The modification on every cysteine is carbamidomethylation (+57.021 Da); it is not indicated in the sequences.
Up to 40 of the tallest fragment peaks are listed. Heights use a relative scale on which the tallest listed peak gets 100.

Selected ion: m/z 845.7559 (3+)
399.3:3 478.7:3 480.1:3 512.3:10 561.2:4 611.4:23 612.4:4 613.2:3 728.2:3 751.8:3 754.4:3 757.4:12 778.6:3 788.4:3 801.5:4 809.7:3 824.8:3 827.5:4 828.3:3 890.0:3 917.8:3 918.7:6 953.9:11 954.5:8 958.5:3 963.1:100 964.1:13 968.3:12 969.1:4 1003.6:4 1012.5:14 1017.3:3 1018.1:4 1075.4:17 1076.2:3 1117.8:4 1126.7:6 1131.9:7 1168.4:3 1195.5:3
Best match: ALVDIVPQGNYFLM(+15.99)GGSPVDNNAK
Confidence: 90%
Also possible: none close
Modified residues: oxidation on M14
Molecular formula: C112H175N29O36S
Calculated mass: 2534.2475 Da
Precursor mass error: -0.7 ppm
Cleavages seen: 7 of 23
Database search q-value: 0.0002
Protein: D-xylose-binding periplasmic protein (xylF, P37387)
Residues: 139-162
Organism: Escherichia coli
Precursor neutral mass: 2534.246 Da
Peak annotations: 399.3 -> b4, 512.3 -> b5, 561.2 -> y5, 611.4 -> b6, 612.4 -> b6 iso1, 757.4 -> y7, 827.5 -> y8-NH3, 890.0 -> b17 2+, 953.9 -> y18-H2O 2+, 958.5 -> y10, 963.1 -> y18 2+, 1012.5 -> y19 2+, 1126.7 -> y21 2+

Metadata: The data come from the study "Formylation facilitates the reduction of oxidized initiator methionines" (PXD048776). The sample material stems from Escherichia coli. Sample conditions: method: C18 nanoLC, Orbitrap Fusion Lumos, positive mode, DDA CID. Protease for the digest: trypsin. Note that fragmentation was by CID. Expect fragment mass errors of up to 0.5 m/z.